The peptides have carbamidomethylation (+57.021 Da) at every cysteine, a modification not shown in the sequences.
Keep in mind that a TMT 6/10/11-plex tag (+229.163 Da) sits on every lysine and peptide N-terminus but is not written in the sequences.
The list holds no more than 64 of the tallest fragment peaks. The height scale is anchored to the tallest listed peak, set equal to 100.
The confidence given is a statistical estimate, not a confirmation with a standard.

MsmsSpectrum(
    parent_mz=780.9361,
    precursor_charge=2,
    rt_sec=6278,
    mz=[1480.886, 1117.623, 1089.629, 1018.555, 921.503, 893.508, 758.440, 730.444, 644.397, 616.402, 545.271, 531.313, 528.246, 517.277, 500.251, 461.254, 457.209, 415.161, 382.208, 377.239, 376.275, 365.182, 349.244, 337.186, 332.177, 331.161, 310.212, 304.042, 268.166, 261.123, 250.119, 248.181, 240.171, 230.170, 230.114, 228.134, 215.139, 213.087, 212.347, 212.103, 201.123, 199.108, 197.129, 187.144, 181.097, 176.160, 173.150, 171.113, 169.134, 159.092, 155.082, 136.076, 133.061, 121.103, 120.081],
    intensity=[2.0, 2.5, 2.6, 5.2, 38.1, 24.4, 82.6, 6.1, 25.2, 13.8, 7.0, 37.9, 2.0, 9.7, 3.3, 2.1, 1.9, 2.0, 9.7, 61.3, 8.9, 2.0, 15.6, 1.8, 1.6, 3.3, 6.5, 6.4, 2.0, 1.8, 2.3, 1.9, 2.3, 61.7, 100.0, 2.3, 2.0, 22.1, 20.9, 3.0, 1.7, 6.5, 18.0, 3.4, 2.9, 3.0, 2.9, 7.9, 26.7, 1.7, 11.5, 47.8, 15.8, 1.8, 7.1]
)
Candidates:
1) FPGINYPVLTPN | 0.99
Mods: only the fixed ones | Monoisotopic mass: 1559.8551 Da | Backbone bonds with an ion: 10 of 11 | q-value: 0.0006 | From protein: Hydroxymethylglutaryl-CoA lyase, mitochondrial (Hmgcl, P38060) | Specificity: one end was not made by the enzyme
Explained peaks:
230.114 → y2+
758.440 → b5+
230.170 → cleaved tag
377.239 → b1+
136.076 → Y immonium
921.503 → b6+
531.313 → b3+
169.134 → int. PV-CO
644.397 → b4+
893.508 → a6+
213.087 → y2-NH3+
197.129 → int. PV
133.061 → y1+
349.244 → a1+
616.402 → a4+
155.082 → int. PG
382.208 → int. PGIN
171.113 → int. GI
120.081 → F immonium
545.271 → int. PGINY
310.212 → int. PVL
199.108 → int. TP
730.444 → a5+
1018.555 → b7+
187.144 → int. LT-CO
331.161 → y3+
212.103 → y2-H2O+
181.097 → int. TP-H2O
1089.629 → a8+
1117.623 → b8+
228.134 → int. IN
215.139 → int. LT
268.166 → int. PGI
261.123 → int. YP

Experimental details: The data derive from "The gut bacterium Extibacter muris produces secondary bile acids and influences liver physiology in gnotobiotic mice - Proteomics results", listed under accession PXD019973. The sample is from Mus musculus. Sample conditions: material: liver. The digestion used trypsin. Instrument used: Q Exactive HF.